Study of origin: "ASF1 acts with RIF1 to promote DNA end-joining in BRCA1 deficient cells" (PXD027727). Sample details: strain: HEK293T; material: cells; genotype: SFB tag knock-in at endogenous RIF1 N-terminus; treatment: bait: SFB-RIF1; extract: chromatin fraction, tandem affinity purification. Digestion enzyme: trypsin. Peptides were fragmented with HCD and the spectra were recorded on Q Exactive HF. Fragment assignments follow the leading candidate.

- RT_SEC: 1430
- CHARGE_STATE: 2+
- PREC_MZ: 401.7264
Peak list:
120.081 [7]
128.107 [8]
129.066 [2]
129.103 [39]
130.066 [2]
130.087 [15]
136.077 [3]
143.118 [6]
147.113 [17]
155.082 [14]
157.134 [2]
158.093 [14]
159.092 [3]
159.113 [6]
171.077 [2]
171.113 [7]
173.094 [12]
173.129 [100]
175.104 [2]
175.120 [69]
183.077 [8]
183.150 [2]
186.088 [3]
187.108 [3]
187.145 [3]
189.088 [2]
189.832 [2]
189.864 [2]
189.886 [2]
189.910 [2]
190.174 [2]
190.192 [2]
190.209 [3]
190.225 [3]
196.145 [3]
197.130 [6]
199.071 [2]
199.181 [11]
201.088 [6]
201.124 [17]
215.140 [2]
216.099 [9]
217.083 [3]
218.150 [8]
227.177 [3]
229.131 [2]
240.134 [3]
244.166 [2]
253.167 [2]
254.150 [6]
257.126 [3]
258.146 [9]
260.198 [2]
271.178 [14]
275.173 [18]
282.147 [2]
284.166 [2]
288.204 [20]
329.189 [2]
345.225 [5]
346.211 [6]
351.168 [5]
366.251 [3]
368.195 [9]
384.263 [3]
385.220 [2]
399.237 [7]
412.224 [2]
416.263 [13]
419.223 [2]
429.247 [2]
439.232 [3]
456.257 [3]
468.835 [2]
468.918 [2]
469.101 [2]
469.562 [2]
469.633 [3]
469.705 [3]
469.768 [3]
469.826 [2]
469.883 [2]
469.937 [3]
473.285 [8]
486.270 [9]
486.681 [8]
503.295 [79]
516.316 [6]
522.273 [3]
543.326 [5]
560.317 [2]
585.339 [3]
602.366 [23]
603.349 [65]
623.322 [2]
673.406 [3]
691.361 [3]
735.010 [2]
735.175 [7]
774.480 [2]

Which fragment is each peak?
y1-17 = 158.093, a2 = 173.094, y1 = 175.120, b2-18 = 183.077, b2 = 201.088, int. AVS-18 = 240.134, int. AVS = 258.146, y2-17 = 271.178, b3-18 = 282.147, y2 = 288.204, y3-17 = 399.237, y3 = 416.263, y4-17 = 486.270, y4 = 503.295, y5-17 = 585.339, y5 = 602.366, y6 = 673.406

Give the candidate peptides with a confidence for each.
- EAVSQLR, probability 0.99
Probable co-eluting peptide: TVSLGAGAK, 2+, precursor 402.24. Ions: y1 = 147.113, b2 = 201.124, y2 = 218.150, y3 = 275.173, y4 = 346.211, y6 = 516.316, y7 = 603.349